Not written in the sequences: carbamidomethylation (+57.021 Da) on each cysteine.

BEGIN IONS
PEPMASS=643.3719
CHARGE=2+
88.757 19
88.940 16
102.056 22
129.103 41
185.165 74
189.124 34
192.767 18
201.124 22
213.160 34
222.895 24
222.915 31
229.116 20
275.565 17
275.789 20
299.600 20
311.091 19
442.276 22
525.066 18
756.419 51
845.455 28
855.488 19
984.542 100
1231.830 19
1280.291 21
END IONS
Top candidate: KITEAGGVVELVA
Conf.: probable
Runners-up: none in contention
Modified residues: none | Mass error: +0.3 ppm | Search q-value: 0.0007 | Species: Verticillium dahliae | Measured neutral mass: 1284.729 Da | Order taken from the database: K1-V8, V12-A13
Fragment annotation: 102.056 Imm-E, 189.124 y2, 756.419 b8, 855.488 b9, 984.542 b10

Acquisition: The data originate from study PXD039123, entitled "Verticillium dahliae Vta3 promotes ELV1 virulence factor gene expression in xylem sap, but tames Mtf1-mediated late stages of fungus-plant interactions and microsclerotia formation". The sample material stems from Verticillium dahliae JR2. The study examines how the transcription factor Vta3 of the tomato wilt fungus Verticillium dahliae controls virulence genes and the regulator Mtf1. For proteomics, GFP-Trap pull-downs from the wild type, a free-GFP strain and a Vta3-GFP strain tested whether Mtf1 co-purifies with Vta3. Mycelium grown 5 days in potato dextrose medium; protein extraction, GFP-Trap agarose pull-down, chloroform-methanol extraction, trypsin digest with RapiGest, StageTip cleanup; nanoLC-MS/MS on Q Exactive HF (HCD), MaxQuant/Perseus label-free analysis. Conditions of this sample: strain: JR2; material: mycelium; medium: potato dextrose medium; time: 5 days growth; extract: GFP-Trap pull-down eluate. The digesting enzyme was trypsin. Source instrument: Q Exactive HF. These are deconvoluted peaks, so an ion of higher charge, the precursor included, can appear at its 1+ m/z.